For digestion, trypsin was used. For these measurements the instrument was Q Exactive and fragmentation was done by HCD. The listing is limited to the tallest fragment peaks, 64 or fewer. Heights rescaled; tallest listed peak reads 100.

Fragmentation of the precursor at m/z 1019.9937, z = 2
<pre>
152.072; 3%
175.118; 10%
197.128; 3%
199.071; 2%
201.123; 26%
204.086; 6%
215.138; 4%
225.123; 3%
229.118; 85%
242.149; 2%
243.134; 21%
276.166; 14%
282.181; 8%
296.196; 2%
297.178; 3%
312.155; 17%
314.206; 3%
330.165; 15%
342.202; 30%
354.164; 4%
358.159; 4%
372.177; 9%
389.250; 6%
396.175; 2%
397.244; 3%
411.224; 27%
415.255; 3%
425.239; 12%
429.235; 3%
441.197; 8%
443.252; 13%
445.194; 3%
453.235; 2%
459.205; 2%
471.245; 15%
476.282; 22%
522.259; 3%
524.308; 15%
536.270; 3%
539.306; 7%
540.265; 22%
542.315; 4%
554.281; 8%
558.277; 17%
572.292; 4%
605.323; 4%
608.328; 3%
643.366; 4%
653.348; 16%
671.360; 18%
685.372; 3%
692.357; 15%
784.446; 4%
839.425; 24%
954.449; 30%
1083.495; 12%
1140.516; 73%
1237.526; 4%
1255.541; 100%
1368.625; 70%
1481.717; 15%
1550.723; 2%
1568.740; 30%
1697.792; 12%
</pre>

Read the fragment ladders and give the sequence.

Neutral precursor mass: 2037.973 Da, from m/z 1019.9937 at charge 2+.

y ladder, starting at 19.018 for water plus a proton, read from the C-terminus:
y1 175.118: +156.100 = R
y2 276.166: +101.048 = T
y3 389.250: +113.084 = L/I
y4 476.282: +87.032 = S
y5 605.323: +129.041 = E
y6 692.357: +87.034 = S
y7 839.425: +147.068 = F
y8 954.449: +115.024 = D
y9 1083.495: +129.046 = E
y10 1140.516: +57.021 = G
y11 1255.541: +115.025 = D
y12 1368.625: +113.084 = L/I
y13 1481.717: +113.092 = L/I
y14 1568.740: +87.023 = S
y15 1697.792: +129.052 = E
What remains between the final y ion and the whole peptide (MH+)? 341.19 = a gap, left open

Beginning at a proton (1.007), read the b ions from the N-terminus:
b2 229.118: +228.111 = a gap that could be D + L/I, or E + V, or M + P
b3 342.202: +113.084 = L/I
b4 471.245: +129.043 = E
b5 558.277: +87.032 = S
b6 671.360: +113.083 = L/I
b7 784.446: +113.086 = L/I

Result: [228.111 Da]LESLLDGEDFSESLTR, incomplete where a mass is shown. Each L may be isoleucine.

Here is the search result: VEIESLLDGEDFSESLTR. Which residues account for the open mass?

VE weighs 228.111, for the gap of 228.111.
Whole peptide: calculated 2037.974 Da, measured 2037.973.

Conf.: 0.99
Identified fragments: {"1255.541": "y11+", "229.118": "b2+", "1140.516": "y10+", "1368.625": "y12+", "1568.740": "y14+", "342.202": "b3+", "954.449": "y8+", "201.123": "a2+", "839.425": "y7+", "540.265": "b5-H2O+", "476.282": "y4+", "243.134": "internal-EI", "671.360": "b6+", "558.277": "b5+", "312.155": "internal-IES-H2O", "653.348": "b6-H2O+", "330.165": "internal-IES", "471.245": "b4+", "1481.717": "y13+", "692.357": "y6+", "276.166": "y2+", "443.252": "a4+", "1697.792": "y15+", "1083.495": "y9+", "175.118": "y1+", "372.177": "internal-EIE", "389.250": "y3+", "784.446": "b7+", "643.366": "a6+", "605.323": "y5+", "1237.526": "y11-H2O+", "354.164": "internal-EIE-H2O", "215.138": "internal-LT", "314.206": "a3+", "429.235": "internal-SLLD", "197.128": "internal-LT-H2O", "225.123": "internal-EI-H2O", "459.205": "internal-EIES", "1550.723": "y14-H2O+", "453.235": "b4-H2O+"}